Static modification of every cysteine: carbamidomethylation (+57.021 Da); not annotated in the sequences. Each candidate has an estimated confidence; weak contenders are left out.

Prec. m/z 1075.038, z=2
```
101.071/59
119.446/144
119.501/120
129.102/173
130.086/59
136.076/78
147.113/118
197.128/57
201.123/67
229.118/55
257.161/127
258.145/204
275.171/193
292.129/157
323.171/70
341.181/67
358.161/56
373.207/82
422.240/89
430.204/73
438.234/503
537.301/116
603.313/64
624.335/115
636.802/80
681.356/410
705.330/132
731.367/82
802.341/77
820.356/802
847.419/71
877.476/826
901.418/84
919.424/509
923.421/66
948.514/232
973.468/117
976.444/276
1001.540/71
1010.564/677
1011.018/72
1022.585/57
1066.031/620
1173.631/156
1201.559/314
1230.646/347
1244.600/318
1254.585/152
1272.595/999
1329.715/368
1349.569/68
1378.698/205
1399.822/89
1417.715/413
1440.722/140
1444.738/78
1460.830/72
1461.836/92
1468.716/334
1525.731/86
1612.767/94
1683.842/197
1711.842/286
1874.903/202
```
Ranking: {"ESGRFQDVGPQAPVGSVYQK": "near certain"}
PTMs: none
Monoisotopic mass: 2148.0600 Da
Share of listed intensity explained: 79%
Bond coverage: 13 of 19
Protein: Drebrin-like protein (DBNL, Q9UJU6)
Residues: 145-164
Species: Homo sapiens
Order not fixed by the main ion series: E1-R4, F5-Q6, P10-Q11, P13-V14
Peak assignments:
1272.595 → b12
877.476 → y8
820.356 → b7
1066.031 → precursor-H2O^2+
919.424 → b8
438.234 → y3
681.356 → y6
1329.715 → y13
1230.646 → y12
1468.716 → b14
1244.600 → a12
1201.559 → b11
1711.842 → b17
976.444 → b9
948.514 → y9
258.145 → y2-NH3
1874.903 → b18
1683.842 → a17
275.171 → y2
129.102 → y1-H2O
292.129 → int. YQ
1173.631 → y11
1254.585 → b12-H2O
1440.722 → a14
705.330 → b6
257.161 → y2-H2O
147.113 → y1
537.301 → y4
624.335 → y5
1612.767 → b16
1525.731 → b15
901.418 → b8-H2O
636.802 → b12^2+
136.076 → immonium Y
1444.738 → y14
802.341 → b7-H2O
430.204 → b4
847.419 → b17-H2O^2+
341.181 → int. PVGS
603.313 → int. PVGSVY
101.071 → immonium Q
130.086 → y1-NH3
197.128 → int. PV

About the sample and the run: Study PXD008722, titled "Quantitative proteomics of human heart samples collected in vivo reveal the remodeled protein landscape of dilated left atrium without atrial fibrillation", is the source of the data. The sample was taken from Homo sapiens. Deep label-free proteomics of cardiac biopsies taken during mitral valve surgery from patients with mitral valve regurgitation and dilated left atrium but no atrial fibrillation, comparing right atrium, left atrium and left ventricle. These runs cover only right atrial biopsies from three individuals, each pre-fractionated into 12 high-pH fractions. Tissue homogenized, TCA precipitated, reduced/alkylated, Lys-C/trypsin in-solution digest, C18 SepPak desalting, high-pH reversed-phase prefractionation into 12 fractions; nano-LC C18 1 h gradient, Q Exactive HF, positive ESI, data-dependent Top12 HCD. Experimental condition: material: right atrium biopsy; clinical group: mitral valve regurgitation; fraction: 9. Cleavage enzyme: trypsin. How were the ions fragmented? By HCD.